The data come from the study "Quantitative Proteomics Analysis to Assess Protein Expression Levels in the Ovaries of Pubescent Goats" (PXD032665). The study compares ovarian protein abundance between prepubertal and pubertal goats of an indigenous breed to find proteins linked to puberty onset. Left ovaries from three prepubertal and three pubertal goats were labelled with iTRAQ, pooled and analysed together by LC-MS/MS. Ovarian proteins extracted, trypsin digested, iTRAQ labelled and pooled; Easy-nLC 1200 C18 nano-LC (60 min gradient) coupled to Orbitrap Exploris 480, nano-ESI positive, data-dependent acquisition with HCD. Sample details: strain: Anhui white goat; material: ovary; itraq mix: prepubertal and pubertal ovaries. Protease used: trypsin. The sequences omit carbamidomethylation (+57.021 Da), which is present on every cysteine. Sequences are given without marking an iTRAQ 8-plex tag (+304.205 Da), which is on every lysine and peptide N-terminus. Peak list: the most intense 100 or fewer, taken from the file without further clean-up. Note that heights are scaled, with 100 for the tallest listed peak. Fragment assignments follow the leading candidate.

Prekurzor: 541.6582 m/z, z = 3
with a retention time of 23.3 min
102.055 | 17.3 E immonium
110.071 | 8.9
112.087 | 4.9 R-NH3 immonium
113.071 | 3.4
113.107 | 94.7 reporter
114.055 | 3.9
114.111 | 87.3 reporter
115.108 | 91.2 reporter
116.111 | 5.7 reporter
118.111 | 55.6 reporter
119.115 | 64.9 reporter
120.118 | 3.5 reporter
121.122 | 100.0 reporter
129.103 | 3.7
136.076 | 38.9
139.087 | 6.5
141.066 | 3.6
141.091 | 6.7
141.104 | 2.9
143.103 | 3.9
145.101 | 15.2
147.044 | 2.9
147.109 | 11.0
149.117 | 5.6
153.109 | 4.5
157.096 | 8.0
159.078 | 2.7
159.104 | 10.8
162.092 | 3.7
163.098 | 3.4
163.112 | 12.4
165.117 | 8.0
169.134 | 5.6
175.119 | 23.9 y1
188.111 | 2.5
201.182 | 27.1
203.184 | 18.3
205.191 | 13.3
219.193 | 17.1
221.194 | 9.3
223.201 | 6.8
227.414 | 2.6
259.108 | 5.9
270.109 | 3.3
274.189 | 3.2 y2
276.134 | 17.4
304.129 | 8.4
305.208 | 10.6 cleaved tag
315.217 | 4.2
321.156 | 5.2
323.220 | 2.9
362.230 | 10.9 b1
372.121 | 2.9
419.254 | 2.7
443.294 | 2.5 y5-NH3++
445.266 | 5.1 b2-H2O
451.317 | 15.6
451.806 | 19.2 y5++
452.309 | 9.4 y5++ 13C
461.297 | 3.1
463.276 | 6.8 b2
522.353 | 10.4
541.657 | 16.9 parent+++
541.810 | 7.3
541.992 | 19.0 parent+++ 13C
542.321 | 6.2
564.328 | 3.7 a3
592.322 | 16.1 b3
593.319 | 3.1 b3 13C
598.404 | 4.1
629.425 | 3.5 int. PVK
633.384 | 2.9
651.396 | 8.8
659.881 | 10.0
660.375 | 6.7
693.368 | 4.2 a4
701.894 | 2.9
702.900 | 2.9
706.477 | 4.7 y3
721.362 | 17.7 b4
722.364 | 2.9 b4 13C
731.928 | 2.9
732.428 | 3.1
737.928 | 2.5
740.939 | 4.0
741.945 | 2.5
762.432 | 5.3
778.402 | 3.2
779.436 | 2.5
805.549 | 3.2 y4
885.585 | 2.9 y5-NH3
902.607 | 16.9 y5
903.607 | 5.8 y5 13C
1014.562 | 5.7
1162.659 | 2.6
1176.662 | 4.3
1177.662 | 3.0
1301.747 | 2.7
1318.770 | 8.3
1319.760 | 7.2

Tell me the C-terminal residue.
Arginine [R].

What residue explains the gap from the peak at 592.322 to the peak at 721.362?
The gap comes to 129.040. The residue that fits is glutamate (E), residue mass 129.043.

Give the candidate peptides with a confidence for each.
GTEEPVKVR [secure, 99%]